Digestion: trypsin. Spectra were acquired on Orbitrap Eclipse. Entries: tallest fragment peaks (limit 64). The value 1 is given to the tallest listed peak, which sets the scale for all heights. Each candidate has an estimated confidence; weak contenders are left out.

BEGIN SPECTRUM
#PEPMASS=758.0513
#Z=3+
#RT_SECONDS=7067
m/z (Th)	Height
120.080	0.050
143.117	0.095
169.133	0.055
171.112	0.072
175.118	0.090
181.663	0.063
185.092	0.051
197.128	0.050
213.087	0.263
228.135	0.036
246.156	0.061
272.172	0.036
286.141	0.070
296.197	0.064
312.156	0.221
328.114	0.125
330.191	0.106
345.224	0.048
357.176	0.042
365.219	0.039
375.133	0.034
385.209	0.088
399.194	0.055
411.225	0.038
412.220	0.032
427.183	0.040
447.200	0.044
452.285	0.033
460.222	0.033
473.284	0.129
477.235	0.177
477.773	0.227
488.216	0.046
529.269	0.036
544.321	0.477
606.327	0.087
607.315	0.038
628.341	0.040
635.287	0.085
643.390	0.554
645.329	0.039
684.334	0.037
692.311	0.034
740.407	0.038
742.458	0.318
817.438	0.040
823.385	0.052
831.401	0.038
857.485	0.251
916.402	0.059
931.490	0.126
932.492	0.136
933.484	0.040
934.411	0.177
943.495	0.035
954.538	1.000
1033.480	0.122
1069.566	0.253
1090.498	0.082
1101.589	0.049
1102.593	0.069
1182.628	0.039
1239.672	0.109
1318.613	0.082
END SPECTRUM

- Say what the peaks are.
  120.080 imm. F
143.117 a(2)
171.112 b(2)
175.118 y(1)
185.092 internal DP-28
213.087 internal DP
228.135 b(3)
246.156 y(2)
286.141 internal GLD
312.156 internal PDV
328.114 internal DPD
345.224 y(3)
357.176 b(4)
375.133 internal GGEM
385.209 internal VGLD
411.225 internal PDVV
427.183 internal DPDV
460.222 a(5)
473.284 y(4)
477.773 y(9)^2
488.216 b(5)
544.321 y(5)
635.287 b(6)
643.390 y(6)
692.311 b(7)
742.458 y(7)
857.485 y(8)
916.402 b(10)-18
934.411 b(10)
954.538 y(9)
1033.480 b(11)
1069.566 y(10)
1090.498 b(12)
1239.672 y(12)
1318.613 b(14)

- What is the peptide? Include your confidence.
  {"LGGEMFGGGQVGLDPDVVAQVAR": 0.99}

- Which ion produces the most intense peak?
  Ion y(9) is the peak at m/z 954.538: the last 9 residues (PDVVAQVAR), charge 1+.

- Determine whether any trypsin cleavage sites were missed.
  It has none.